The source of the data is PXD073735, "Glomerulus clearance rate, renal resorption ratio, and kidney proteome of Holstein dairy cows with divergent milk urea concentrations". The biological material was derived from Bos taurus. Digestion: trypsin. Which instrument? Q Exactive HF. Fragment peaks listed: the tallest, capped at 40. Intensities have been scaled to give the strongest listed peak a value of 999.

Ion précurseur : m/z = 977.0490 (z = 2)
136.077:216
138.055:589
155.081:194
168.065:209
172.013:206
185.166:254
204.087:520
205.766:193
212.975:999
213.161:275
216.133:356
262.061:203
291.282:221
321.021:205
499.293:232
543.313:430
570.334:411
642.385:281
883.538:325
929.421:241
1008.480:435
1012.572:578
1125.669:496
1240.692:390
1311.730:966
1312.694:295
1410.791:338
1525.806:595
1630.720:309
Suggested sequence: VLSKDVADIESILALNPR
How sure: almost certain
Not ruled out: none close
PTMs: none
Elemental formula: C86H149N23O28
Error: -5.5 ppm
Protein: Dihydropyrimidine dehydrogenase [NADP(+)] (DPYD, Q28007)
Protein positions: 4-21
Organism: Bos taurus
Observed mass: 1952.083 Da
Order not fixed by the main ion series: V1-L2, S3-K4, S11-L13, L15-R18
Identified fragments:
  499.293 y4
  570.334 y5
  883.538 y8
  1012.572 y9
  1125.669 y10
  1240.692 y11
  1311.730 y12
  1410.791 y13
  1525.806 y14
  213.161 b2
  543.313 b5
  642.385 b6
  185.166 a2
  216.133 internal SK